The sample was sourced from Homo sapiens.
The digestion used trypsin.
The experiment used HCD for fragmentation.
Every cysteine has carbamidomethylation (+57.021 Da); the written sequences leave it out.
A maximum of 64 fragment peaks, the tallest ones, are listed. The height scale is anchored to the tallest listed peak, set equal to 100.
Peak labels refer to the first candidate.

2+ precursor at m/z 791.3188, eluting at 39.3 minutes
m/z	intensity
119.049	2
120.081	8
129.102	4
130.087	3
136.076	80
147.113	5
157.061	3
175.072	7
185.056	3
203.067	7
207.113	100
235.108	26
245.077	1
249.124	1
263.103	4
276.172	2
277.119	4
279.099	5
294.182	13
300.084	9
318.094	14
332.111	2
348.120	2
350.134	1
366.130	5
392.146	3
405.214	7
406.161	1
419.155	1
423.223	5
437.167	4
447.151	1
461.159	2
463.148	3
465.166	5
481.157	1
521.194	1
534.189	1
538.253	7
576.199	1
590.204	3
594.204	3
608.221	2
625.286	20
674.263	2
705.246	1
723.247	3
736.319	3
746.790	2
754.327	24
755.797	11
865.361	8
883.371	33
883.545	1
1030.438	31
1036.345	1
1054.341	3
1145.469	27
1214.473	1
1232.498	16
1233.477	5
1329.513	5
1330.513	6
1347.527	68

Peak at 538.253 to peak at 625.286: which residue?
The interval measures 87.033 and matches serine (S), residue mass 87.032.

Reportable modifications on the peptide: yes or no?
Yes, specifically deamidation on N3.

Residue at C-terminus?
Lysine, K.

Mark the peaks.
147.11 y1 +K; 294.18 y2 +F; 423.22 y3 +E; 538.25 y4 +D; 625.29 y5 +S; 754.33 y6 +E; 883.37 y7 +E; 1030.44 y8 +F; 1145.47 y9 +D; 1232.50 y10 +S; 1347.53 y11 +N[Deamidated]; 674.26 y11++; 755.80 y12++ +Y; 235.11 b2 +AY; 350.13 b3 +N[Deamidated]; 437.17 b4 +S; 129.10 y1-H2O; 130.09 y1-NH3; 276.17 y2-H2O; 405.21 y3-H2O; 736.32 y6-H2O; 865.36 y7-H2O; 1329.51 y11-H2O; 746.79 y12-H2O++; 419.16 b4-H2O; 534.19 b5-H2O; 207.11 a2; 175.07 N[Deamidated]S-CO internal; 185.06 N[Deamidated]S-H2O internal; 203.07 N[Deamidated]S internal; 245.08 DE internal; 249.12 FE-CO internal; 263.10 DF internal; 277.12 FE internal; 279.10 YN[Deamidated] internal; 300.08 N[Deamidated]SD-H2O internal; 318.09 N[Deamidated]SD internal; 332.11 ESD internal; 348.12 YN[Deamidated]S-H2O internal; 366.13 YN[Deamidated]S internal; 392.15 DFE internal; 406.16 FEE internal; 465.17 N[Deamidated]SDF internal; 481.16 YN[Deamidated]SD internal; 120.08 immonium F; 136.08 immonium Y; 1330.51 y11-H2O iso1

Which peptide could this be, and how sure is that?
AYN[Deamidated]SDFEESDEFK, probability 99%